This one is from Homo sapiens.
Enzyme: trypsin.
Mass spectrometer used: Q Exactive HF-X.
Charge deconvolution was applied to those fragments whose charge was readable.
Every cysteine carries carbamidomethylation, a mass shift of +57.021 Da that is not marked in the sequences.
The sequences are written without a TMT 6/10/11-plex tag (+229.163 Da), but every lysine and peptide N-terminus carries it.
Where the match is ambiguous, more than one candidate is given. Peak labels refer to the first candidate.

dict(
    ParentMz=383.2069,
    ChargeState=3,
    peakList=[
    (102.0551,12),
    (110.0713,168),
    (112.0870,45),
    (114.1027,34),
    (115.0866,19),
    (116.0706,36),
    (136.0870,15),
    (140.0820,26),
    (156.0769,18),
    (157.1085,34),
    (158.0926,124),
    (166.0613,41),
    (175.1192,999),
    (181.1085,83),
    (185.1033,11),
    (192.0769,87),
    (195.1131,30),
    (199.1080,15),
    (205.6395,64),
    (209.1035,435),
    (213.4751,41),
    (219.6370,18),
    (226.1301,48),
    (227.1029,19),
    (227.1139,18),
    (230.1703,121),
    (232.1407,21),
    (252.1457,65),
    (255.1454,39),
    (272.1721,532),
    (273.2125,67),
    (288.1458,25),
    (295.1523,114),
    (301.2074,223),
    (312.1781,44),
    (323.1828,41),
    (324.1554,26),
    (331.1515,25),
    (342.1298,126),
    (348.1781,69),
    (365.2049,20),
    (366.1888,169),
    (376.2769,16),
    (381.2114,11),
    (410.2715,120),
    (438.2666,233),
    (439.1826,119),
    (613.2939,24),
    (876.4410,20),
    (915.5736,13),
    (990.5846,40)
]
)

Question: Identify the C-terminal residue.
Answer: R = arginine.

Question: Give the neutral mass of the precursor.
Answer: 1146.599 Da, from (m/z − 1.00728) × 3.

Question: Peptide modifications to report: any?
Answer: Nope.

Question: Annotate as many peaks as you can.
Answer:
175.1192 → y1 +R
272.1721 → y2 +P
613.2939 → y5 +PED
301.2074 → b1 +A
438.2666 → b2 +H
219.6370 → b2++
381.2114 → b5++ +PPE
876.4410 → b6 +D
157.1085 → y1-H2O
158.0926 → y1-NH3
255.1454 → y2-NH3
273.2125 → a1
410.2715 → a2
195.1131 → PP internal
199.1080 → PE-CO internal
227.1029 → PE internal
324.1554 → PPE internal
342.1298 → PED internal
439.1826 → PPED internal
102.0551 → imm. E
110.0713 → imm. H
112.0870 → imm. R-NH3
230.1703 → tag ion

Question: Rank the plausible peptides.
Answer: AHPPEDPR
Certainty: 0.98
Alternatives: none

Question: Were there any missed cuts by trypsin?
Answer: No missed cleavages.